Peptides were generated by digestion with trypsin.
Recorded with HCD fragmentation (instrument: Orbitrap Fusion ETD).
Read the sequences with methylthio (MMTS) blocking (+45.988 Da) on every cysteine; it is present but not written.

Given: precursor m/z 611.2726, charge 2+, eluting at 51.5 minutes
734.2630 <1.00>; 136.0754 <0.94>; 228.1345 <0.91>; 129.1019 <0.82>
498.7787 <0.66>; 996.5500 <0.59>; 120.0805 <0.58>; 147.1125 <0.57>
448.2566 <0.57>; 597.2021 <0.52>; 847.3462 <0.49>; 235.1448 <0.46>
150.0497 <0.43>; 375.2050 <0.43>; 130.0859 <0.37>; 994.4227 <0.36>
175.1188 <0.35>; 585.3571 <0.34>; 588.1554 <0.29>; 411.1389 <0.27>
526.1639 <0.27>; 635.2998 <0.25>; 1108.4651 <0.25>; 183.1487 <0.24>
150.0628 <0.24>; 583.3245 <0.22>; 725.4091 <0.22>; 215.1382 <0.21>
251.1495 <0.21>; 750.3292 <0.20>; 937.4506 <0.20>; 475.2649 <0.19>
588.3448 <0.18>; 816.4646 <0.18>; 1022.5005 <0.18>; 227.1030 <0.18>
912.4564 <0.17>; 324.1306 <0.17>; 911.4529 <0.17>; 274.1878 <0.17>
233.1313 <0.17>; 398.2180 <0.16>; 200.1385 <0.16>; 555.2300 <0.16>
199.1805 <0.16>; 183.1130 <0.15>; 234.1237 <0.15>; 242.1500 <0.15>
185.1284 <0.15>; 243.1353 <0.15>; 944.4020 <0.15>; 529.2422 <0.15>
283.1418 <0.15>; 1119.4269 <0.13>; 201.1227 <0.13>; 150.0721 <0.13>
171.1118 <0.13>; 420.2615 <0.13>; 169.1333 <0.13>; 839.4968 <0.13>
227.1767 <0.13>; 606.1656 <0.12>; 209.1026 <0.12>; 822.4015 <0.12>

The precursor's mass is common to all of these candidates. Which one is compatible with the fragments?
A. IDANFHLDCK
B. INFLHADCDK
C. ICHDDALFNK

INFLHADCDK, option B.

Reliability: 0.99
Ion assignments: 120.0805 [immonium F], 129.1019 [y1-H2O], 130.0859 [y1-NH3], 147.1125 [y1], 200.1385 [a2], 228.1345 [b2], 324.1306 [int. HAD], 375.2050 [b3], 398.2180 [int. FLH], 411.1389 [y3], 526.1639 [y4], 597.2021 [y5], 734.2630 [y6], 847.3462 [y7], 994.4227 [y8], 1108.4651 [y9]